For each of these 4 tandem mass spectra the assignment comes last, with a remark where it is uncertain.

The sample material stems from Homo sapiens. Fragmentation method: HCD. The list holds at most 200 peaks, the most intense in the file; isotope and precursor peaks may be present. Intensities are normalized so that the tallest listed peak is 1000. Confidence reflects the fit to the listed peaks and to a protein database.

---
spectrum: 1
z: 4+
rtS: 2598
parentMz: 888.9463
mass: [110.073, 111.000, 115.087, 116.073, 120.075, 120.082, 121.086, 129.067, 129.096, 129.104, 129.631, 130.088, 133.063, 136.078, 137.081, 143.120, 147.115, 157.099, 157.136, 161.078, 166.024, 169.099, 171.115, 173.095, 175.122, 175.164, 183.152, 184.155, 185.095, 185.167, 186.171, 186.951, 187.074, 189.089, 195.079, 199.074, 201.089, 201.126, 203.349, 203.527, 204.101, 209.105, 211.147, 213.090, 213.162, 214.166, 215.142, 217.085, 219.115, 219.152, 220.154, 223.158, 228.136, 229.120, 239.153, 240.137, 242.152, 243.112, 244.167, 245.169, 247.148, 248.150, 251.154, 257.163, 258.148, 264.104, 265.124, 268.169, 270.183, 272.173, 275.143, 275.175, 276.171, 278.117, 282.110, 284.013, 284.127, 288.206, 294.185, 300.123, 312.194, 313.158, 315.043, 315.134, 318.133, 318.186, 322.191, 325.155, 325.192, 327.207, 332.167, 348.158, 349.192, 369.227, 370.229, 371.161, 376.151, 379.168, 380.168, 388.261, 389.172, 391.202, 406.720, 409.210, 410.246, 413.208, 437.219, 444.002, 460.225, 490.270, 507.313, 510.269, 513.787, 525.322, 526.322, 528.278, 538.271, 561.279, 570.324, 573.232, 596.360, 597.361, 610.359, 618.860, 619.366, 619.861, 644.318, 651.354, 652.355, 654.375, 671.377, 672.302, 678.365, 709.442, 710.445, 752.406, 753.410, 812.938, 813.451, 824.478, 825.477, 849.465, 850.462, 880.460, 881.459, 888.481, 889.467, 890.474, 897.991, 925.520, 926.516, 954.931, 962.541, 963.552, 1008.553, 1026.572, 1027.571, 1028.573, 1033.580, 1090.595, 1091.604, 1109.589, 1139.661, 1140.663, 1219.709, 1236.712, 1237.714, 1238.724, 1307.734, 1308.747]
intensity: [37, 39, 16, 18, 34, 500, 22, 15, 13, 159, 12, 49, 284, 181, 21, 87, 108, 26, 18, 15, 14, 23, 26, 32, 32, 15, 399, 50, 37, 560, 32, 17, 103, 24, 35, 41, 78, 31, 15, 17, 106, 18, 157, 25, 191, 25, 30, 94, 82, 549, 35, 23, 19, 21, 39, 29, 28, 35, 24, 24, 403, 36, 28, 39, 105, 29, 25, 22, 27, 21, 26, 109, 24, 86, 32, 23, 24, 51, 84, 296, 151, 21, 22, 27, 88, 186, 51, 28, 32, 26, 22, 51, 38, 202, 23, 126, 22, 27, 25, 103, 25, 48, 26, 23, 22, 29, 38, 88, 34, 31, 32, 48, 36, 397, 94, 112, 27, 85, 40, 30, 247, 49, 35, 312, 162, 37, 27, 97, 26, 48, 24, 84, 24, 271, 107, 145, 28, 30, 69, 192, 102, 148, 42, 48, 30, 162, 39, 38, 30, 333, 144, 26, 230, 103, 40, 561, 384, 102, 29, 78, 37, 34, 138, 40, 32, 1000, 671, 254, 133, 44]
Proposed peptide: IGNSYAFRVFAEN(+0.98)QC(+57.02)GLSETAPITTDLAHIQK
Probability correct: 0.35
Other contenders: IGN(+0.98)SYAFRVFAENQC(+57.02)GLSETAPITTDLAHIQK (0.35); IGNSYAFRVFAENQ(+0.98)C(+57.02)GLSETAPITTDLAHIQK (0.15); IGNSYAFRVFAENQC(+57.02)GLSETAPITTDLAHIQK as its M+1 isotope (0.05)
Source protein: Myosin-binding protein H-like (MYBPHL, A2RUH7)
Peak annotations for the leading candidate: 147.115 y1; 275.175 y2; 388.261 y3; 525.322 y4; 596.360 y5; 709.442 y6; 824.478 y7; 925.520 y8; 1026.572 y9; 513.787 y9++; 1139.661 y10; 570.324 y10++; 1236.712 y11; 618.860 y11++; 1307.734 y12; 654.375 y12++; 812.938 y15++; 897.991 y17++; 171.115 b2; 129.104 y1-H2O; 130.088 y1-NH3; 258.148 y2-NH3; 507.313 y4-H2O; 1008.553 y9-H2O; 143.120 a2; 257.163 a3; 169.099 int(AP); 173.095 int(TA); 183.152 int(PI-CO); 189.089 int(SE-CO); 199.074 int(SE-H2O); 201.089 int(AE); 201.126 int(LS); 209.105 int(AH); 211.147 int(PI); 215.142 int(IT); 217.085 int(SE); 219.115 int(AF); 219.152 int(VF-CO); 223.158 int(HI-CO); 229.120 int(DL); 242.152 int(IQ); 247.148 int(VF); 251.154 int(HI); 294.185 int(PIT-H2O); 300.123 int(SET-H2O); 312.194 int(PIT); 318.133 int(SET); 318.186 int(VFA); 322.191 int(LAH); 348.158 int(FAE); 389.172 int(SETA); 437.219 int(DLAH); 110.073 immonium H; 120.082 immonium F; 136.078 immonium Y; 121.086 immonium F iso1; 137.081 immonium Y iso1; 184.155 int(PI-CO) iso1; 220.154 int(VF-CO) iso1; 248.150 int(VF) iso1; 526.322 y4 iso1; 597.361 y5 iso1; 619.366 y11++ iso1; 710.445 y6 iso1; 825.477 y7 iso1; 926.516 y8 iso1; 1027.571 y9 iso1; 1028.573 y9 iso2; 1140.663 y10 iso1; 1237.714 y11 iso1; 1238.724 y11 iso2; 1308.747 y12 iso1

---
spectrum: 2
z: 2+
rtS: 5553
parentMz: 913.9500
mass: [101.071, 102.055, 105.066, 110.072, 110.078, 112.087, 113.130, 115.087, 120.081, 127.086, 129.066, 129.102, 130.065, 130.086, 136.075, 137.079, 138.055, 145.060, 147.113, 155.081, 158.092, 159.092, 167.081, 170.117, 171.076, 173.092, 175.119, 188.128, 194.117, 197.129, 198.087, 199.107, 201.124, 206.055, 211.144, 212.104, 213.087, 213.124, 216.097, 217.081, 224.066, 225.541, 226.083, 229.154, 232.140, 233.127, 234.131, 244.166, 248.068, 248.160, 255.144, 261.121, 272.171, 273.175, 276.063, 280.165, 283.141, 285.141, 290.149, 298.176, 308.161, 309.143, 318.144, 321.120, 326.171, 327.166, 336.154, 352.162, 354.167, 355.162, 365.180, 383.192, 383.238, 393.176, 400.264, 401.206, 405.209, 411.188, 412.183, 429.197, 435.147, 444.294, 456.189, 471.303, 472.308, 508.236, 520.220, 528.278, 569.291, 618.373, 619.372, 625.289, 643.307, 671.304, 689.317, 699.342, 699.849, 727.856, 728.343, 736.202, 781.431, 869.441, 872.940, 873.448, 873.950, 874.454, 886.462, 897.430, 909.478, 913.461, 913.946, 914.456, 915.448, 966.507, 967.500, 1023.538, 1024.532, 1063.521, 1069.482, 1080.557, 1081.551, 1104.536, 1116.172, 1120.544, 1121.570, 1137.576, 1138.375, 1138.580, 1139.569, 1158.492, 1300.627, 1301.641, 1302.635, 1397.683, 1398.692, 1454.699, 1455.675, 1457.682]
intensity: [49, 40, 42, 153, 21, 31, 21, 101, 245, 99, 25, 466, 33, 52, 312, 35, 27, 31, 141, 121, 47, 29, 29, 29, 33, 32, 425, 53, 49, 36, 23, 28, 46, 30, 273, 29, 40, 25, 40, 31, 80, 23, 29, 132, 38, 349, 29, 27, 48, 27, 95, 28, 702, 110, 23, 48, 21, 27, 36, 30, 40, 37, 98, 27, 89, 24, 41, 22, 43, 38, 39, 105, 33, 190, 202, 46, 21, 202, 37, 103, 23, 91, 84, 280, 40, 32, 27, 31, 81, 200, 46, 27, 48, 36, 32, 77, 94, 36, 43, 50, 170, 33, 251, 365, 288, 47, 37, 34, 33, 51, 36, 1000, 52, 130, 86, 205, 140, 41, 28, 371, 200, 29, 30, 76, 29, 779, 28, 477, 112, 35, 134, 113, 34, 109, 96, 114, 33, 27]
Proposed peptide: (+42.01)-RSSGPYGGGGQYFAKPR
Probability correct: 0.99
Other contenders: n/a
Calculated monoisotopic mass: 1825.8860 Da | Source protein: Heterogeneous nuclear ribonucleoprotein A1 (HNRNPA1, P09651)
Peak annotations: 175.119 y1; 272.171 y2; 400.264 y3; 471.303 y4; 618.373 y5; 781.431 y6; 909.478 y7; 966.507 y8; 1023.538 y9; 1080.557 y10; 1137.576 y11; 569.291 y11++; 1300.627 y12; 1397.683 y13; 699.342 y13++; 1454.699 y14; 727.856 y14++; 158.092 y1-NH3; 255.144 y2-NH3; 383.238 y3-NH3; 1063.521 y10-NH3; 1120.544 y11-NH3; 913.946 prec++; 127.086 int(GP-CO); 145.060 int(SG); 155.081 int(GP); 233.127 int(PY-CO); 261.121 int(PY); 318.144 int(GPY); 101.071 immonium Q; 112.087 immonium R-NH3; 120.081 immonium F; 136.075 immonium Y; 137.079 immonium Y iso1; 234.131 int(PY-CO) iso1; 273.175 y2 iso1; 472.308 y4 iso1; 619.372 y5 iso1; 699.849 y13++ iso1; 1081.551 y10 iso1; 1138.580 y11 iso1; 1301.641 y12 iso1; 1302.635 y12 iso2; 1398.692 y13 iso1

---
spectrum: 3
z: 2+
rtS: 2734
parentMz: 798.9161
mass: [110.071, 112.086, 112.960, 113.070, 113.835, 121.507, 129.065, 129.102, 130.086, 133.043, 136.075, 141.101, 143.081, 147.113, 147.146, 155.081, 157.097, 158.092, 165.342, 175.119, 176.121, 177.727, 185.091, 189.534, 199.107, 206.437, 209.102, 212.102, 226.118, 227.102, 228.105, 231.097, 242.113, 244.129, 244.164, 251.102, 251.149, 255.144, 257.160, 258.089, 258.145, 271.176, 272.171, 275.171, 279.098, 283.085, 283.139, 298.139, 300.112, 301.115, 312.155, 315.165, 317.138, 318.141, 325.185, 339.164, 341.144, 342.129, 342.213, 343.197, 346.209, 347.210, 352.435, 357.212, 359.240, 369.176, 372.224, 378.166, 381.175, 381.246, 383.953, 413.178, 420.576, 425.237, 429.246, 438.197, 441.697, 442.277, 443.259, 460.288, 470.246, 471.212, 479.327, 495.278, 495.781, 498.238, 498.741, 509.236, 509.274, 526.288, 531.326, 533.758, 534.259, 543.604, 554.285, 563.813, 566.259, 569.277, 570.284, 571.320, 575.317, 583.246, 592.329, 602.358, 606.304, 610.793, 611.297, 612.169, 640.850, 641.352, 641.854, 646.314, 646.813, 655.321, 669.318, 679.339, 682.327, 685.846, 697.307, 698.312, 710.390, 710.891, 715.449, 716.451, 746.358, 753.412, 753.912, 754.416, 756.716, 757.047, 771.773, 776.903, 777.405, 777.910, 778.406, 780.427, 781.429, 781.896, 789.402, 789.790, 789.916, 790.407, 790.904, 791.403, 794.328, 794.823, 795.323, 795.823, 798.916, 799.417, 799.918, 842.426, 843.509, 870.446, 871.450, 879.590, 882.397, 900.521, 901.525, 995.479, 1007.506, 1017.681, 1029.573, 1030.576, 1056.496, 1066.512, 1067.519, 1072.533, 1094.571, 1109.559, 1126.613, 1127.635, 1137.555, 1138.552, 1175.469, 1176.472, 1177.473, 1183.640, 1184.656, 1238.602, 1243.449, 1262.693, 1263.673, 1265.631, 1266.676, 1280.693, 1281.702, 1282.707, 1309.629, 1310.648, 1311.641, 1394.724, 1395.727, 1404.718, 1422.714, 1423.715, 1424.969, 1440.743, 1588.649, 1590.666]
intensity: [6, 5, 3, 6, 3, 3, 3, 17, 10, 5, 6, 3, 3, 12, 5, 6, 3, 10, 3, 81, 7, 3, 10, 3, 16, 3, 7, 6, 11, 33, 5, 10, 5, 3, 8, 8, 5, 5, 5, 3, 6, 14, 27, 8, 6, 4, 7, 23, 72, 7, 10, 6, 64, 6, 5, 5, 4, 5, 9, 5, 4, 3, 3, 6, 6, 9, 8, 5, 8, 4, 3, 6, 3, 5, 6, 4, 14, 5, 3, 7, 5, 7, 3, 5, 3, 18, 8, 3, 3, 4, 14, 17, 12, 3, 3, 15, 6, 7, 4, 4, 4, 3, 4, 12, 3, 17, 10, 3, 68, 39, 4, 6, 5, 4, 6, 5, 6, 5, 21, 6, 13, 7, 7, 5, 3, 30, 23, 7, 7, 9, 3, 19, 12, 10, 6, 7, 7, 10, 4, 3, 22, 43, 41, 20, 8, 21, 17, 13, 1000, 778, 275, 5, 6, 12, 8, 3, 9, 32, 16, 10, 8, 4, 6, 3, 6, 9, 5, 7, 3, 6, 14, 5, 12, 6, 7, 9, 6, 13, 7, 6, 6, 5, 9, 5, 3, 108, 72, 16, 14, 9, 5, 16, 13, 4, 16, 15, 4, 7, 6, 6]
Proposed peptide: C(+57.02)RPGPEGQLAATALR
Probability correct: 0.99
Other contenders: n/a
Calculated monoisotopic mass: 1595.8202 Da | Source protein: Rho guanine nucleotide exchange factor 1 (ARHGEF1, Q92888)
Peak annotations: 175.119 y1; 359.240 y3; 460.288 y4; 531.326 y5; 602.358 y6; 715.449 y7; 843.509 y8; 900.521 y9; 1029.573 y10; 1126.613 y11; 563.813 y11++; 1183.640 y12; 592.329 y12++; 1280.693 y13; 640.850 y13++; 317.138 b2; 471.212 b4; 697.307 b6; 882.397 b8; 441.697 b8++; 995.479 b9; 498.238 b9++; 1066.512 b10; 533.758 b10++; 1137.555 b11; 569.277 b11++; 1238.602 b12; 1309.629 b13; 655.321 b13++; 1422.714 b14; 158.092 y1-NH3; 271.176 y2-NH3; 342.213 y3-NH3; 442.277 y4-H2O; 443.259 y4-NH3; 1262.693 y13-H2O; 1263.673 y13-NH3; 710.390 y14-NH3++; 300.112 b2-NH3; 610.793 b12-H2O++; 646.314 b13-H2O++; 1404.718 b14-H2O; 133.043 a1; 1394.724 a14; 789.916 prec-H2O++; 790.407 prec-NH3++; 798.916 prec++; 143.081 int(AA); 155.081 int(PG); 199.107 int(PE-CO); 226.118 int(AAT-H2O); 227.102 int(PE); 244.129 int(AAT); 315.165 int(AATA); 341.144 int(GPEG); 357.212 int(LAAT); 381.175 int(PGPE); 438.197 int(PGPEG); 566.259 int(PGPEGQ); 112.086 immonium R-NH3; 176.121 y1 iso1; 228.105 int(PE) iso1; 301.115 b2-NH3 iso1; 318.141 b2 iso1; 498.741 b9++ iso1; 534.259 b10++ iso1; 611.297 b12-H2O++ iso1; 641.352 y13++ iso1; 641.854 y13++ iso2; 646.813 b13-H2O++ iso1; 698.312 b6 iso1; 710.891 y14-NH3++ iso1; 716.451 y7 iso1; 790.904 prec-NH3++ iso1; 791.403 prec-NH3++ iso2; 799.417 prec++ iso1; 799.918 prec++ iso2; 901.525 y9 iso1; 1030.576 y10 iso1; 1067.519 b10 iso1; 1138.552 b11 iso1; 1281.702 y13 iso1; 1282.707 y13 iso2; 1395.727 a14 iso1; 1423.715 b14 iso1

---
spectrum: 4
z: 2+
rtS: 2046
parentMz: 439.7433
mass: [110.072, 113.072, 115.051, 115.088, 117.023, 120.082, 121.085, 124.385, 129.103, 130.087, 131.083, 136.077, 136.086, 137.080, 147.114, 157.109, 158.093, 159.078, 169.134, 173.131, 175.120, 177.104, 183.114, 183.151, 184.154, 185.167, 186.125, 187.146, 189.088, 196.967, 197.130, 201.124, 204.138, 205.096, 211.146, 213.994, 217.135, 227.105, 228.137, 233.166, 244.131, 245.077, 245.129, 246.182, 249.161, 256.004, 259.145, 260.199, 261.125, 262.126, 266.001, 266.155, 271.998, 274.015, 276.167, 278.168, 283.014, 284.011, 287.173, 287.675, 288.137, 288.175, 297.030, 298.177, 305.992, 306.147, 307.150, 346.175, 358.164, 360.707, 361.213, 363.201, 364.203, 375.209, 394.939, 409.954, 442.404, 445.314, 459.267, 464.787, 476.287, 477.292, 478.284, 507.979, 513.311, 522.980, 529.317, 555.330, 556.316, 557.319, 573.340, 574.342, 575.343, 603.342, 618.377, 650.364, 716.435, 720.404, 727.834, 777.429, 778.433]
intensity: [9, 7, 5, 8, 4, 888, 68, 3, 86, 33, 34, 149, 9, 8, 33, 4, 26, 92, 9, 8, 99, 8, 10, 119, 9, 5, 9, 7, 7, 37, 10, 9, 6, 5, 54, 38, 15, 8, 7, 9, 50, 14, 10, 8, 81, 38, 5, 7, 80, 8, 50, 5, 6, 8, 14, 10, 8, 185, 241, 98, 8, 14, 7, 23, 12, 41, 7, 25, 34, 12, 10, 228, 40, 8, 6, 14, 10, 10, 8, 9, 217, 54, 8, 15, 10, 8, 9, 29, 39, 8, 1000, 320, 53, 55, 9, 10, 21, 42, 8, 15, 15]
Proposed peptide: TGFPLSTR
Probability correct: 0.99
Other contenders: n/a
Calculated monoisotopic mass: 877.4658 Da | Source protein: Tumor necrosis factor receptor superfamily member 6B (TNFRSF6B, O95407)
Peak annotations: 175.120 y1; 276.167 y2; 363.201 y3; 476.287 y4; 573.340 y5; 287.173 y5++; 720.404 y6; 360.707 y6++; 777.429 y7; 159.078 b2; 306.147 b3; 157.109 y1-H2O; 158.093 y1-NH3; 259.145 y2-NH3; 346.175 y3-NH3; 555.330 y5-H2O; 556.316 y5-NH3; 278.168 y5-H2O++; 288.137 b3-H2O; 131.083 a2; 173.131 int(LS-CO); 183.114 int(LS-H2O); 183.151 int(PL-CO); 189.088 int(ST); 201.124 int(LS); 211.146 int(PL); 217.135 int(FP-CO); 245.129 int(FP); 298.177 int(PLS); 120.082 immonium F; 121.085 immonium F iso1; 184.154 int(PL-CO) iso1; 287.675 y5++ iso1; 288.175 y5++ iso2; 307.150 b3 iso1; 364.203 y3 iso1; 477.292 y4 iso1; 557.319 y5-NH3 iso1; 574.342 y5 iso1; 575.343 y5 iso2; 778.433 y7 iso1